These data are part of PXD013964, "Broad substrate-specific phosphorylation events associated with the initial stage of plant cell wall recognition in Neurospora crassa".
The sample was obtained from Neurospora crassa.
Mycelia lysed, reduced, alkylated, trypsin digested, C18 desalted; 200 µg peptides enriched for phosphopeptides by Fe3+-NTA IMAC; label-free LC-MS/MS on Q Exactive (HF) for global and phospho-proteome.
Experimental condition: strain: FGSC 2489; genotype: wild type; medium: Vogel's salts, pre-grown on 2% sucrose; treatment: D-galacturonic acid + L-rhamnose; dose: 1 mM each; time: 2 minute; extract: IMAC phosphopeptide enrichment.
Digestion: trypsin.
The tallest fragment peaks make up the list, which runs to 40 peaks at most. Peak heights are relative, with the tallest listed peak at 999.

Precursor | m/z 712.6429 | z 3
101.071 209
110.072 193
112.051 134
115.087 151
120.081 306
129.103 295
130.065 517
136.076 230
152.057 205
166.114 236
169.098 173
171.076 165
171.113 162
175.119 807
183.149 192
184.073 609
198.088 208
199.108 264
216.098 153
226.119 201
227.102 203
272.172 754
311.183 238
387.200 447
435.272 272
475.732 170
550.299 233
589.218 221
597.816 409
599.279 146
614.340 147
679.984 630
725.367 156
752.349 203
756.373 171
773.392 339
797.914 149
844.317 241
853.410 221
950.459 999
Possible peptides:
- SDRDDWS[Phospho]PGPAVPESERR	strong, 90%
Molecular formula: C85H131N28O35P; Monoisotopic mass: 2134.9069 Da; Precursor mass error: -0.0 ppm; Explained intensity: 33%; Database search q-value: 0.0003; Protein: Spo76 protein (NCU00424, Q7RVP8); Residues: 1323-1340; Species: Neurospora crassa; Residues whose order the peaks leave open: S1-D5, W6-S7, P8-V12, P13-E16
Assignments:
101.071 209 unassigned
110.072 193 unassigned
112.051 134 unassigned
115.087 151 unassigned
120.081 306 unassigned
129.103 295 unassigned
130.065 517 unassigned
136.076 230 unassigned
152.057 205 unassigned
166.114 236 y2++
169.098 173 unassigned
171.076 165 unassigned
171.113 162 unassigned
175.119 807 y1
183.149 192 unassigned
184.073 609 unassigned
198.088 208 unassigned
199.108 264 unassigned
216.098 153 unassigned
226.119 201 int(GPA)
227.102 203 unassigned
272.172 754 unassigned
311.183 238 unassigned
387.200 447 y6++
435.272 272 unassigned
475.732 170 unassigned
550.299 233 unassigned
589.218 221 b5
597.816 409 y11++
599.279 146 int(PESER)
614.340 147 unassigned
679.984 630 prec-H3PO4+++
725.367 156 y13-H3PO4++
752.349 203 unassigned
756.373 171 unassigned
773.392 339 y6
797.914 149 unassigned
844.317 241 b7-H3PO4
853.410 221 unassigned
950.459 999 unassigned